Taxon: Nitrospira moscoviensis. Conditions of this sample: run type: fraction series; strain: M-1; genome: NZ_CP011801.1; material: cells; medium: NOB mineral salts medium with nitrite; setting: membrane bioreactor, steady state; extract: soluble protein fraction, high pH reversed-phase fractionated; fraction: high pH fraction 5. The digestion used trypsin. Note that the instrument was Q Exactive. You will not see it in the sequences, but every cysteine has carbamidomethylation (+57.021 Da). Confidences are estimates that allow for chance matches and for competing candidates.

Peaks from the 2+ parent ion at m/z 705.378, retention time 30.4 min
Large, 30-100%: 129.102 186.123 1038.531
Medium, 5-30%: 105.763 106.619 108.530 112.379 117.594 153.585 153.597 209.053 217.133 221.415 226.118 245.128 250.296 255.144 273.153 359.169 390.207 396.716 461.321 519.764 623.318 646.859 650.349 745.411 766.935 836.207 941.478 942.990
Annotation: 390.207 = y3 +SQR | 941.478 = y7 | 1038.531 = y8 +P | 519.764 = y8(2+) | 226.118 = b3-H2O | 255.144 = internal SGK-H2O | 273.153 = internal SGK
Proposed peptide: VSGKPQYFISQR
Estimated confidence: probable, 90%
Modified residues: none | Protein: Pup--protein ligase (pafA, A0A0K2GG80) | Protein positions: 160-171 | Taxon: Nitrospira moscoviensis | Neutral mass: 1408.741 Da | Order not shown by the fragments: V1-K4, Q6-I9, S10-R12